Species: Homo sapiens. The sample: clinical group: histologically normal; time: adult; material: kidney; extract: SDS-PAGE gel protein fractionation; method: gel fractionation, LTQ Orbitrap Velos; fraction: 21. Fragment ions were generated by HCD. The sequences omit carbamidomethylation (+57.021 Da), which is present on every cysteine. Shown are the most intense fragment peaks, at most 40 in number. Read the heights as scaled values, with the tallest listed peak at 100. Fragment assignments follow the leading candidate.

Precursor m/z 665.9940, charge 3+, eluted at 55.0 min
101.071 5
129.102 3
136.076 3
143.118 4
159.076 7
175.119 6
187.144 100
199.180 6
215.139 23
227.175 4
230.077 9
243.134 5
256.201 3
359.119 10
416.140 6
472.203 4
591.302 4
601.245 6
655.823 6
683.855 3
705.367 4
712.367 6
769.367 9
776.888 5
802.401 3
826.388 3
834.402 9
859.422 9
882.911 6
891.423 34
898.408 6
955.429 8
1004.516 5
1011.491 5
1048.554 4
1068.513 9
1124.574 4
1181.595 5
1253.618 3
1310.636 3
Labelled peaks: y6 at 769.367, y7 +G at 826.388, y8 +E at 955.429, y9 +I at 1068.513, y10 +I at 1181.595, y10++ at 591.302, y11 +E at 1310.636, y11++ at 655.823, y12++ +L at 712.367, y13++ +E at 776.888, y14++ +D at 834.402, y15++ +N at 891.423, b2 +TL at 215.139, b15++ at 882.911, y6-CH4SO at 705.367, y9-CH4SO at 1004.516, y14-CH4SO++ at 802.401, y15-CH4SO++ at 859.422, a2 at 187.144, internal II-CO at 199.180, internal II at 227.175, internal ND at 230.077, internal EL at 243.134, internal NDE at 359.119, internal LNDE at 472.203
Matches:
1. TLNDELEIIEGM[Oxidation]KFDRG, probability 99%
Modified residues: oxidation on M12
Formula: C85H138N22O31S
Error: -0.9 ppm
Intensity explained: 81%
Bond coverage: 11 of 16
Protein match: 60 kDa heat shock protein, mitochondrial (HSPD1, P10809)
Protein positions: 206-222
Species: Homo sapiens
Precursor neutral mass: 1994.960 Da
Order taken from the database: T1-L2, M12-D15, R16-G17